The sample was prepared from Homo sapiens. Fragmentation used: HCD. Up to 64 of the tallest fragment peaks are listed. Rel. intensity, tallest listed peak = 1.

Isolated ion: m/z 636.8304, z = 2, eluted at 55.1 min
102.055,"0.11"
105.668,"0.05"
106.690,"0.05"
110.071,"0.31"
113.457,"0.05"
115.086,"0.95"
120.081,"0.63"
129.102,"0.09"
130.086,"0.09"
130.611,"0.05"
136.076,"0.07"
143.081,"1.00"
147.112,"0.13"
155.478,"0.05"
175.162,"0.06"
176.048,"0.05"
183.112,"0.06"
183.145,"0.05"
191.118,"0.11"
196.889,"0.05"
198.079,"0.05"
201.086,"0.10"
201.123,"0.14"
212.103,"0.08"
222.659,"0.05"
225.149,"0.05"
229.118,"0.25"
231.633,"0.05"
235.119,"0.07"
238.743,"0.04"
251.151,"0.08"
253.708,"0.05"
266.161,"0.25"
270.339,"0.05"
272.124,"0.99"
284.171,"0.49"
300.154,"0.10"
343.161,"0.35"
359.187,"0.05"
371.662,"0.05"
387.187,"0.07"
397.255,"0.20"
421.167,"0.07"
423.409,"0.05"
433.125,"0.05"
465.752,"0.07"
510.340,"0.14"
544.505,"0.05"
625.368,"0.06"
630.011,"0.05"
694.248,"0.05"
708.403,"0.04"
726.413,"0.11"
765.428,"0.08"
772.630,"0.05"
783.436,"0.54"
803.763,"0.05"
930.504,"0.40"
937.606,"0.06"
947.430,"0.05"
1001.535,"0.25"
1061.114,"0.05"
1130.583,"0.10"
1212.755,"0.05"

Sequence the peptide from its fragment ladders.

Charge 2+ and m/z 636.8304 put the neutral mass of the precursor at 1271.646 Da.

y series, read from the C-terminus, starting from water plus a proton (19.018):
y1 147.112: +128.094 = K
y2 284.171: +137.059 = H
y3 397.255: +113.084 = L/I
y4 510.340: +113.085 = L/I
y5 625.368: +115.028 = D
y6 726.413: +101.045 = T
y7 783.436: +57.023 = G
y8 930.504: +147.068 = F
y9 1001.535: +71.031 = A
y10 1130.583: +129.048 = E
Between the last y ion and the whole peptide (MH+): 142.07 = a mass that would fit A + A

With a proton (1.007) as the starting point, the b ladder from the N-terminus reads:
b ion 143.081: +142.074 = a mass that would fit A + A
b ion 272.124: +129.043 = E
b ion 343.161: +71.037 = A

Combined: <gap 142.074>EAFGTDLLHK. These steps give only the mass of each gap. L stands for leucine or isoleucine, which have the same mass.

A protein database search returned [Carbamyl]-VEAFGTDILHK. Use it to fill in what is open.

[Carbamyl]-V weighs 142.074, for the gap of 142.074.
Whole peptide: calculated 1271.651 Da, measured 1271.646.

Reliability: firm
Identified fragments: 102.06 -> E immonium, 110.07 -> H immonium, 115.09 -> a1, 120.08 -> F immonium, 129.10 -> y1-H2O, 130.09 -> y1-NH3, 143.08 -> b1, 147.11 -> y1, 201.09 -> EA internal, 201.12 -> DI-CO internal, 229.12 -> DI internal, 251.15 -> LH internal, 266.16 -> y2-H2O, 272.12 -> b2, 284.17 -> y2, 343.16 -> b3, 387.19 -> GTDI internal, 397.26 -> y3, 465.75 -> y8++, 510.34 -> y4, 625.37 -> y5, 708.40 -> y6-H2O, 726.41 -> y6, 765.43 -> y7-H2O, 783.44 -> y7, 930.50 -> y8, 1001.54 -> y9, 1130.58 -> y10